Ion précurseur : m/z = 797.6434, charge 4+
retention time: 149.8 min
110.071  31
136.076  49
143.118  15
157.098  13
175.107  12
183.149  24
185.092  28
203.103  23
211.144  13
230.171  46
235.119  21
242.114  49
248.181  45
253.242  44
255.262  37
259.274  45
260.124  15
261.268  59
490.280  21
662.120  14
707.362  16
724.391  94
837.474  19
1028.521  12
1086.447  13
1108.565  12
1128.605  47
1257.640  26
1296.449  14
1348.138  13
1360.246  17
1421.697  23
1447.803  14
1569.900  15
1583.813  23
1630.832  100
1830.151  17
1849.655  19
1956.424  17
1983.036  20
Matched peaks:
- y4, 490.280
- y6, 724.391
- y7, 837.474
- y10, 1128.605
- y11, 1257.640
- y14, 1630.832
- b2, 203.103
- b3, 260.124
- y6-NH3, 707.362
- b2-H2O, 185.092
- b3-H2O, 242.114
- a2, 175.107
- internal-GV, 157.098
- internal-PI-CO, 183.149
- internal-PI, 211.144
- internal-PH, 235.119
- Imm-H, 110.071
- Imm-Y, 136.076
Matches: {"TTGIVMDSGDGVSHTVPIYEGYALPHAIMR": "fairly high"}
PTMs: none
Calculated monoisotopic mass: 3186.5478 Da
Intensity explained: 53%
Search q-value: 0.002
Neutral mass: 3186.544 Da
Order not fixed by the main ion series: I4-V16, P17-Y19, G21-A23, P25-H26, A27-R30

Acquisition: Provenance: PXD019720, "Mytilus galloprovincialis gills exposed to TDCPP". The sample comes from Mytilus galloprovincialis. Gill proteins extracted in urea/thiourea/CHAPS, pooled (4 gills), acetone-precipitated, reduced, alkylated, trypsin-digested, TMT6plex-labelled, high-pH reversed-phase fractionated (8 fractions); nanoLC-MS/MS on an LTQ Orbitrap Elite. Sample conditions: run type: fraction series; material: gills; mixed conditions: control, solvent control (acetone) and TDCPP 10 µg/L at 7 and 28 days; extract: high pH reversed-phase peptide fraction; fraction: fraction 8. Protease for the digest: trypsin. The instrument used was LTQ Orbitrap Elite.